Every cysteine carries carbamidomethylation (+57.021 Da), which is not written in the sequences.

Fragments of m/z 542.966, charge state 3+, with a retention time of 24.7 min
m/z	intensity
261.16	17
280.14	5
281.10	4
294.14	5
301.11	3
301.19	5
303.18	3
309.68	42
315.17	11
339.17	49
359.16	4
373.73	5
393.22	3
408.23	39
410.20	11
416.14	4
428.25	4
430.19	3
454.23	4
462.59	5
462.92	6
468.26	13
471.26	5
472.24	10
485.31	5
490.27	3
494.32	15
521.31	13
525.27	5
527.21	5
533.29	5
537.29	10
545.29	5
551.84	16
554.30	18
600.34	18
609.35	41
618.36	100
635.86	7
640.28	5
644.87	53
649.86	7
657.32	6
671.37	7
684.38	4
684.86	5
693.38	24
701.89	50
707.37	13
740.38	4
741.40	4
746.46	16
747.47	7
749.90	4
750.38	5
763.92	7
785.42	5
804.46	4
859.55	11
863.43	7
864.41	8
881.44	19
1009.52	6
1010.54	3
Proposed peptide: (pyro)-QINADDKLKPIFGGK, probability 99%
Chemical formula: C74H119N19O22 | Calculated mass: 1625.8777 Da | Share of listed intensity explained: 76% | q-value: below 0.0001 | Precursor neutral mass: 1625.876 Da | Order not shown by the fragments: Q1-I2, G13-K15
Peaks accounted for: [(261.16, "y3"), (301.11, "NAD internal"), (309.68, "y6^2"), (339.17, "b3"), (359.16, "DDK internal"), (373.73, "y7^2"), (408.23, "y4"), (410.20, "b4"), (416.14, "NADD internal"), (430.19, "ADDK internal"), (468.26, "y13^3"), (472.24, "DDKL internal"), (485.31, "DKLK internal"), (494.32, "y9^2"), (521.31, "y5"), (537.29, "precursor-NH3^3"), (551.84, "y10^2"), (600.34, "y11-H2O^2"), (609.35, "y11^2"), (618.36, "y6"), (635.86, "y12-H2O^2"), (644.87, "y12^2"), (693.38, "y13-NH3^2"), (701.89, "y13^2"), (746.46, "y7"), (859.55, "y8"), (863.43, "b8-H2O"), (864.41, "b8-NH3"), (881.44, "b8")]

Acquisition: Sampled organism(s): Myxococcus xanthus DK 1622. Recorded for this sample: strain: DK1622 background; material: cells. Proteins were subjected to digestion with trypsin. Spectra were acquired by HCD fragmentation; the instrument was Orbitrap Exploris 480.